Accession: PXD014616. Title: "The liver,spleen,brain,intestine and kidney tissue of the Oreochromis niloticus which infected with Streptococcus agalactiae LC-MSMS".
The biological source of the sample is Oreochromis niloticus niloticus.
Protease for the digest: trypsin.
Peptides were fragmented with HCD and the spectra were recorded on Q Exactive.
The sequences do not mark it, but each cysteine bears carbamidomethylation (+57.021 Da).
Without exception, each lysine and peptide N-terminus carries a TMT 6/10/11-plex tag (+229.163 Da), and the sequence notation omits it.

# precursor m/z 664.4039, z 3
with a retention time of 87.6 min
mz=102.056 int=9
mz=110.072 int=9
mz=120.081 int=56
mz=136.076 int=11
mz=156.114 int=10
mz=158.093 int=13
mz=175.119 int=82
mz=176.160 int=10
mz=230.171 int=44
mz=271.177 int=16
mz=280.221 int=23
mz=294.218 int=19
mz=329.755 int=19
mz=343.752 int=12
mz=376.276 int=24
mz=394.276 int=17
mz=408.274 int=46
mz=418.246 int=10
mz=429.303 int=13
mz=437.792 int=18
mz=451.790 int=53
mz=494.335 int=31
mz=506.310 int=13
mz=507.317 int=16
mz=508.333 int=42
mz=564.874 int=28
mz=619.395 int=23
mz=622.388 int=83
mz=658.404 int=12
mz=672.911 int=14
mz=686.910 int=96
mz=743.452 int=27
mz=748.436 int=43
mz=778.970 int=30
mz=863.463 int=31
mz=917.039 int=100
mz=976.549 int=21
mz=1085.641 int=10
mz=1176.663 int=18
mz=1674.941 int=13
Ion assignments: {"686.91": "b8^2", "622.39": "b7^2", "175.12": "y1", "120.08": "immonium F", "451.79": "b4^2", "408.27": "b3^2", "230.17": "cleaved tag", "748.44": "y6", "508.33": "b5^2", "863.46": "y7", "778.97": "b10^2", "564.87": "b6^2", "743.45": "b9^2", "619.40": "y5", "976.55": "y8", "294.22": "b1^2", "1176.66": "y10", "271.18": "y2-17", "506.31": "y4", "158.09": "y1-17", "658.40": "prec-18^3", "343.75": "b2^2", "418.25": "y3-17", "102.06": "immonium E"}
Peptide matches:
* KVESLLDEIAFLR [0.99]
Modifications: only the fixed ones | Chemical formula: C86[13C]8H157N19[15N]2O25 | Precursor mass error: +1.5 ppm | Intensity explained: 71% | Backbone bonds with an ion: 11 of 12 | From protein: Neuronal intermediate filament family member 1 (neff1, I3KFU7) | Location: 305-317 | Neutral mass: 1990.190 Da | Order not shown by the fragments: F11-L12